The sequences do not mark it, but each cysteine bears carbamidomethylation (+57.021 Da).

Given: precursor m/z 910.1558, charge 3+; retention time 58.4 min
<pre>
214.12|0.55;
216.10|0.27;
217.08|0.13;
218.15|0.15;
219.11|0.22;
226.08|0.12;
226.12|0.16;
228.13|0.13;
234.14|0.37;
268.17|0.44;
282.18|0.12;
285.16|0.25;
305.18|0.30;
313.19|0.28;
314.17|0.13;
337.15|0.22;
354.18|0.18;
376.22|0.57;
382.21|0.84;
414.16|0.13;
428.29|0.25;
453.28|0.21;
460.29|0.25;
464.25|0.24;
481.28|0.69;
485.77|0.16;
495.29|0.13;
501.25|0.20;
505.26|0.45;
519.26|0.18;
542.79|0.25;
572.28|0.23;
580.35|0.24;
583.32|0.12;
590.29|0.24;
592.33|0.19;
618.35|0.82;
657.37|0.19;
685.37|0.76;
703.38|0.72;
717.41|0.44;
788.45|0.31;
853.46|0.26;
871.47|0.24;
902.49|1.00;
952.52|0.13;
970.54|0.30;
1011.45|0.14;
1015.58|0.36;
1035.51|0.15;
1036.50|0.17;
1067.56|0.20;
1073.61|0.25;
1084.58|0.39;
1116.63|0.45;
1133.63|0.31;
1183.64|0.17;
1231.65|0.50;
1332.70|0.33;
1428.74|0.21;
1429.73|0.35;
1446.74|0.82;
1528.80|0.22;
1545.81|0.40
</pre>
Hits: {"ENKFALPAVNVVNTDTINAVLEAASK": 0.99}
Chemical formula: C120H198N32O40; Backbone bonds with an ion: 20 of 25; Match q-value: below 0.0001; Taxon: Aliivibrio salmonicida; Observed mass: 2727.446 Da; Residues whose order the peaks leave open: E1-F4, P7-A8, S25-K26
Peaks accounted for:
y9: 902.49
int PAVN: 382.21
y14: 1446.74
y6: 618.35
b6-H2O: 685.37
b6: 703.38
int PAVNV: 481.28
y4: 376.22
int VN: 214.12
y12: 1231.65
y5: 505.26
y11: 1116.63
int PAV: 268.17
y7: 717.41
y15: 1545.81
b10: 1084.58
y2: 234.14
y10: 1015.58
y14-NH3: 1429.73
y13: 1332.70
y8: 788.45
b9: 970.54
y3: 305.18
int VNV: 313.19
a2: 216.10
b8-H2O: 853.46
int KFAL: 460.29
b10++: 542.79
int AVN: 285.16
b8: 871.47
b5: 590.29
int PAVNVV: 580.35
b5-H2O: 572.28
y15-NH3: 1528.80
int FA: 219.11
y14-H2O: 1428.74
b4-H2O: 501.25
b10-NH3: 1067.56
b11++: 592.33
b3-H2O: 354.18
b4: 519.26
b11: 1183.64
b9++: 485.77
int IN: 228.13
int LEA: 314.17
b9-H2O: 952.52
int TD: 217.08
b2-H2O: 226.08
b11-H2O++: 583.32
int ALP: 282.18

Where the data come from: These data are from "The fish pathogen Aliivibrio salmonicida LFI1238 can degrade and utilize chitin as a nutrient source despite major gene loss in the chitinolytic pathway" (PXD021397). Taxon: Aliivibrio salmonicida LFI1238. For digestion, trypsin was used. Recorded with HCD fragmentation (instrument: Q Exactive).